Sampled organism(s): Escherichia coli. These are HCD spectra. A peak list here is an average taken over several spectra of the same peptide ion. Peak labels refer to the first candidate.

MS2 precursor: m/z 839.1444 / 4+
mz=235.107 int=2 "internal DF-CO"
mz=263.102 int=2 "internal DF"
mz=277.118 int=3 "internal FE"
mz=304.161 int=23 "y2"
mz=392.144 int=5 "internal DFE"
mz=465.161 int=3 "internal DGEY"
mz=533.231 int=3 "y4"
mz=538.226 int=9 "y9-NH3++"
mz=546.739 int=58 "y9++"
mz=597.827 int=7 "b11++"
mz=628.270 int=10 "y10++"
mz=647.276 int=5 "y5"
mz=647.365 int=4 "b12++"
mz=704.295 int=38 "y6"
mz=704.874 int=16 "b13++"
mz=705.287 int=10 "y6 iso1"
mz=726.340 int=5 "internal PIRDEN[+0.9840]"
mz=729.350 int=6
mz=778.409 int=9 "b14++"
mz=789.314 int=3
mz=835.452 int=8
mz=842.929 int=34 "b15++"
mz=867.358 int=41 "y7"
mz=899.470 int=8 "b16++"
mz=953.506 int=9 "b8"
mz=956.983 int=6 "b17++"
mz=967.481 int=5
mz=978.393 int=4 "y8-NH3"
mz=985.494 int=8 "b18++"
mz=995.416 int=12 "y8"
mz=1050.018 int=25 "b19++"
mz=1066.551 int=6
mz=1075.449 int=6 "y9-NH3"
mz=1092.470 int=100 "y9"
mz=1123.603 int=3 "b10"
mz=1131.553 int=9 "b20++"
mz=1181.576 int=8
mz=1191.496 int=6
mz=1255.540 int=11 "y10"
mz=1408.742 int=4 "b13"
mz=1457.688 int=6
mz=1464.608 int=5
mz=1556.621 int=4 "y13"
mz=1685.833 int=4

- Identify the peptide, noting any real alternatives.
  VKPIRDEN[+0.9840]GLAVDFEIDGEYPQYGNNDER (99%)

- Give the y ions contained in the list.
  y2, y4, y5, y6, y7, y8, y9, y10 and y13.

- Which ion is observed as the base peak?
  m/z 1092.470 is y9: the last 9 residues (PQYGNNDER), charge 1+.

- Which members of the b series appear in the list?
  b8, b10, b11, b12, b13, b14, b15, b16, b17, b18, b19 and b20.

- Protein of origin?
  PFL-like enzyme TdcE (tdcE, P42632), residues 549 to 577.